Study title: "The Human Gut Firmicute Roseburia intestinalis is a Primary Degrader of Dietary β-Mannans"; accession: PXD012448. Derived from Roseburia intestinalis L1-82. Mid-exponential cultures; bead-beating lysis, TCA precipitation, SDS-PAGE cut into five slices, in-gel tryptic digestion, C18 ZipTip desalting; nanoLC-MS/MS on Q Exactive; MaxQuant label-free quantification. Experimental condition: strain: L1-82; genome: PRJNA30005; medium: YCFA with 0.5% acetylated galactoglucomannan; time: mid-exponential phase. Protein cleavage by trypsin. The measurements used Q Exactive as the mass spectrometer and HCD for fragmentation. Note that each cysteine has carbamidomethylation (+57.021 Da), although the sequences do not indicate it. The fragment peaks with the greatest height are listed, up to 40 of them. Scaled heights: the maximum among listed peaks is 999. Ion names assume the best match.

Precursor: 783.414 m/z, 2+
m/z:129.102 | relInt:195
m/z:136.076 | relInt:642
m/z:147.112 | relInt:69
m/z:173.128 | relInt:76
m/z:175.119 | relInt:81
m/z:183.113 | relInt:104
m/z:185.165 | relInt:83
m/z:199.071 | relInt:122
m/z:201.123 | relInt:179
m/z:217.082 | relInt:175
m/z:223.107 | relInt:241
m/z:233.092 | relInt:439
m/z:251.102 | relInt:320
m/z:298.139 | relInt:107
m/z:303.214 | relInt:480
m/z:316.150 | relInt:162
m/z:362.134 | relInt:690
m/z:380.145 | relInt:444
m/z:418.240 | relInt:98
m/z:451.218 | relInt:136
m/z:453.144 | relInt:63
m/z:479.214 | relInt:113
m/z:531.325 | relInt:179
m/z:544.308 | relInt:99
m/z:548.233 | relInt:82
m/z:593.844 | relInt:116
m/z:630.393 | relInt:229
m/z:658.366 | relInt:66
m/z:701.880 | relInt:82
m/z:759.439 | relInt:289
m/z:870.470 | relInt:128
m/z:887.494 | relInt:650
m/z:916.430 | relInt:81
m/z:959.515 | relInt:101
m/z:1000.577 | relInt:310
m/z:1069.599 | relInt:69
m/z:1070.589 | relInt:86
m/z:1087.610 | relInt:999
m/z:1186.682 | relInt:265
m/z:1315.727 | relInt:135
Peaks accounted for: [(129.102, "y1-H2O"), (136.076, "Imm-Y"), (147.112, "y1"), (173.128, "SI-CO internal"), (183.113, "SI-H2O internal"), (199.071, "SE-H2O internal"), (201.123, "SI internal"), (217.082, "SE internal"), (223.107, "a2"), (233.092, "b2-H2O"), (251.102, "b2"), (298.139, "SEV-H2O internal"), (303.214, "y2"), (316.150, "SEV internal"), (362.134, "b3-H2O"), (380.145, "b3"), (418.240, "y3"), (451.218, "a4"), (479.214, "b4"), (531.325, "y4"), (544.308, "y9²⁺"), (548.233, "b5-H2O"), (593.844, "y10²⁺"), (630.393, "y5"), (658.366, "y11²⁺"), (701.880, "y12²⁺"), (759.439, "y6"), (870.470, "y7-NH3"), (887.494, "y7"), (1000.577, "y8"), (1069.599, "y9-H2O"), (1070.589, "y9-NH3"), (1087.610, "y9"), (1186.682, "y10"), (1315.727, "y11")]
Ranking:
1. YSEVSIQEVIDRK (high, 99%)
Chemical formula: C68H112N18O24
Calculated monoisotopic mass: 1564.8097 Da
Cleavages seen: 12 of 12
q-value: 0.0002
Source protein: Uridylate kinase (pyrH, C7GFX5)
Position in protein: 174-186
Precursor neutral mass: 1564.813 Da
Residues whose order the peaks leave open: none